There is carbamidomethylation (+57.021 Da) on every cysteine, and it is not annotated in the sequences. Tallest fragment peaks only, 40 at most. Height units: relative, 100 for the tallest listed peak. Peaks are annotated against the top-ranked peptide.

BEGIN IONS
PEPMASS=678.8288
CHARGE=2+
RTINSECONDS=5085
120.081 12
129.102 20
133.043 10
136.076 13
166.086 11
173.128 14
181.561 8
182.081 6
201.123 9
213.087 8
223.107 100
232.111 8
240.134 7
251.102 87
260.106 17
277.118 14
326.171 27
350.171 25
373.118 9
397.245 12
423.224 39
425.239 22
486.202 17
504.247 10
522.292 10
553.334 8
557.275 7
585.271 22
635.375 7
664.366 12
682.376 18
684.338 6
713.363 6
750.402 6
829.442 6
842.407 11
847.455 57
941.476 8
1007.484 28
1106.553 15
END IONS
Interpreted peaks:
y1+ +F	166.086
y3+ +KE	423.224
y4+ +V	522.292
y5+ +L	635.375
y6+ +D	750.402
y7+ +P	847.455
y8+ +C	1007.484
y8++	504.247
y9+ +V	1106.553
b2+ +SY	251.102
b3+ +V	350.171
y2-H2O+	277.118
y7-H2O+	829.442
a2+	223.107
int. PD	213.087
int. VC-CO	232.111
int. VC	260.106
int. PDL	326.171
int. CPD	373.118
int. PDLV	425.239
int. CPDL	486.202
int. PDLVK	553.334
int. PDLVKE	682.376
immonium F	120.081
immonium C(cam)	133.043
immonium Y	136.076
Call: SYVCPDLVKEF (confident, 99%)
Precursor mass error: -0.1 ppm; Protein: Actin-related protein 3 (ACTR3, P61158); Position in protein: 232-242; Taxon: Homo sapiens; Residues whose order the peaks leave open: S1-Y2, K9-E10

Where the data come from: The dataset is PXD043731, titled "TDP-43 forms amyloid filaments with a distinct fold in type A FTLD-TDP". The sample comes from Homo sapiens. Protease: chymotrypsin. Mass spectrometer: Orbitrap Eclipse. Fragmentation method: HCD.